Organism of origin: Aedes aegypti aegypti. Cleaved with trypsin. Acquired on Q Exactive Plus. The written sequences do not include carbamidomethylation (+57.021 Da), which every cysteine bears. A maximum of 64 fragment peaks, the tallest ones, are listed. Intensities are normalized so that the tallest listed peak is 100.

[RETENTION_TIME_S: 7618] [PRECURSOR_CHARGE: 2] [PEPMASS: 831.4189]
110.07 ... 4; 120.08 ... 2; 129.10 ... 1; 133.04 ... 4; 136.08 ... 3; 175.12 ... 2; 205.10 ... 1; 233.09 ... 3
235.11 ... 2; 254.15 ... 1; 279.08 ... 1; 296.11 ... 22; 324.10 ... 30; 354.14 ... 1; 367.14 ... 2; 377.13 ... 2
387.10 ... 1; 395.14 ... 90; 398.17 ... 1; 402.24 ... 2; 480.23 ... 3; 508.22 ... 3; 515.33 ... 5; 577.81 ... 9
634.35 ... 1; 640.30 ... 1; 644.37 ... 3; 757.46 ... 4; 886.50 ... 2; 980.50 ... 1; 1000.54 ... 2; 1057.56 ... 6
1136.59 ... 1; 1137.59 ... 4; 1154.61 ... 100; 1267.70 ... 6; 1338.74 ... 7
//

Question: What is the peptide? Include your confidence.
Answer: CYALPGNELEINIR
ID confidence: near certain, 99%
Not ruled out: none found

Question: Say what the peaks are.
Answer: 175.12 y1, 402.24 y3, 515.33 y4, 644.37 y5, 757.46 y6, 886.50 y7, 1000.54 y8, 1057.56 y9, 1154.61 y10, 577.81 y10^2+, 1267.70 y11, 634.35 y11^2+, 1338.74 y12, 324.10 b2, 395.14 b3, 508.22 b4, 1137.59 y10-NH3, 377.13 b3-H2O, 133.04 a1, 296.11 a2, 367.14 a3, 480.23 a4, 235.11 int. YA, 398.17 int. PGNE, 640.30 int. PGNELE, 136.08 imm Y

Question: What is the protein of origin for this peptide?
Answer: AAEL006126-PA (AaeL_AAEL006126, Q177I5), residues 1811 to 1824; it is shared, with other genes numbering 2.